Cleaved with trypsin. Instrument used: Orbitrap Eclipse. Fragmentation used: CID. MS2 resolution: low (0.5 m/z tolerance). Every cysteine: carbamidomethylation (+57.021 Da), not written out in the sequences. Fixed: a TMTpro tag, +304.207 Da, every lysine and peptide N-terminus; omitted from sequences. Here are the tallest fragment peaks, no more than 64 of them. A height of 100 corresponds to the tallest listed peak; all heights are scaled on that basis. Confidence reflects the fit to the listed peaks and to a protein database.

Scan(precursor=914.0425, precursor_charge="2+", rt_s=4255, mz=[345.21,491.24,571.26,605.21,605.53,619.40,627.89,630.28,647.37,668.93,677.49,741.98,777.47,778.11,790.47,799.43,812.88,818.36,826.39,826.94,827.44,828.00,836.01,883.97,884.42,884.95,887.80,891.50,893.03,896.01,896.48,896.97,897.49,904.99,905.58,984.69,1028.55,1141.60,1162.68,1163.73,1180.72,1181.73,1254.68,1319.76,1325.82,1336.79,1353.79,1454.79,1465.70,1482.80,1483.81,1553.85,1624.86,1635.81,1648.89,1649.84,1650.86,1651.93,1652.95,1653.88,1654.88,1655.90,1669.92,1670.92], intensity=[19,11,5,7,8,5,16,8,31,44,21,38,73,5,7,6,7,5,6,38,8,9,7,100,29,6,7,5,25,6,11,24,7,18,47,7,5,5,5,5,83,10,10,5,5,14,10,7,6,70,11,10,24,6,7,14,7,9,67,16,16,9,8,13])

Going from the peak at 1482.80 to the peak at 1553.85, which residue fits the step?
They sit 71.05 apart, and that matches alanine (A) (residue mass 71.04).

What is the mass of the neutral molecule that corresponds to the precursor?
1826.070 Da, i.e. (m/z − 1.00728) × 2.

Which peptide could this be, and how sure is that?
GERPVGQLLVEAVR (confidence 0.99)

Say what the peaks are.
1180.72  y11
777.47  b12(2+)
1482.80  b11
1652.95  b13
668.93  y12(2+)
741.98  b11(2+)
826.94  b13(2+)
647.37  b3
677.49  b10(2+)
345.21  y3
904.99  precursor-18(2+)
1653.88  b13 M+1
627.89  b9(2+)
1336.79  y12
491.24  b2
1483.81  b11 M+1
1254.68  b9
1553.85  b12
1181.73  y11 M+1
1353.79  b10
630.28  b3-17
984.69  y9
1454.79  a11
1635.81  b13-17
799.43  y7
826.39  b5-17
619.40  a3
1325.82  a10
1162.68  y11-18
1141.60  b8
1028.55  b7
1319.76  y12-17

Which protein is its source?
Iron utilization protein (KY5_1423, A0A291Q3Y7), residues 193 to 206.

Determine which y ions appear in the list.
y3, y7, y9, y11 and y12.